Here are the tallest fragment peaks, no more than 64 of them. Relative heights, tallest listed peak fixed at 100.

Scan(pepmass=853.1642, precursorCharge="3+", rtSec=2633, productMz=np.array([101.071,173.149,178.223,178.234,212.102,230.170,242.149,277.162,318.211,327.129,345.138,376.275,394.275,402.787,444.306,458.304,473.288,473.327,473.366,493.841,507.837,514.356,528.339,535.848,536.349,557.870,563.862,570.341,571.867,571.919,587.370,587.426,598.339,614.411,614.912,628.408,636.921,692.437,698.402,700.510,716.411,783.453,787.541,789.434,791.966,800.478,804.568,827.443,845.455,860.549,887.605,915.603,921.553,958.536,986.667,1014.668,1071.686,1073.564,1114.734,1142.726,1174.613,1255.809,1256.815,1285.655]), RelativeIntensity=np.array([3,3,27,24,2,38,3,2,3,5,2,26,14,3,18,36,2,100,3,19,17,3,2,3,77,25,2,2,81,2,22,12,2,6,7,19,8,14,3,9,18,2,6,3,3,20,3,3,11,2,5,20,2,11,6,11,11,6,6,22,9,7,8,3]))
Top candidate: (+229.16)-K(+229.16)LSQVGAIQTDLEENPK(+229.16) [high]
Modifications: a TMT 6/10/11-plex tag on the N-terminus, a TMT 6/10/11-plex tag on K1 and a TMT 6/10/11-plex tag on K17
Chemical formula: C104[13C]12H196N25[15N]3O35
Calculated mass: 2556.4732 Da
Precursor mass error: -0.9 ppm
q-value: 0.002
Organism: Rattus norvegicus
Measured neutral mass: 2556.471 Da
Specificity: one end was not made by the enzyme
Fragment matches:
376.275: y1
473.327: y2
587.370: y3
716.411: y4
845.455: y5
958.536: y6
1073.564: y7
1174.613: y8
587.426: b1
700.510: b2
787.541: b3
394.275: b3++
915.603: b4
458.304: b4++
1014.668: b5
507.837: b5++
1071.686: b6
536.349: b6++
1142.726: b7
571.867: b7++
1255.809: b8
628.408: b8++
692.437: b9++
800.478: b11++
570.341: y3-NH3
698.402: y4-H2O
827.443: y5-H2O
1285.655: y9-NH3
791.966: b11-NH3++
887.605: a4
986.667: a5
1114.734: a7
212.102: int(NP)
242.149: int(IQ)
327.129: int(QTD-H2O)
345.138: int(QTD)
101.071: immonium Q
230.170: whole tag
1256.815: b8 M+1

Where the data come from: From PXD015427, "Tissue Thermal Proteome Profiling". Source species: Rattus norvegicus. Heated tissue or blood lysates processed with modified SP3, trypsin digestion, TMT10 labelling; shotgun LC-MS/MS on Q Exactive and Orbitrap Fusion Lumos. For digestion, trypsin was used. Tandem mass spectra were obtained by HCD.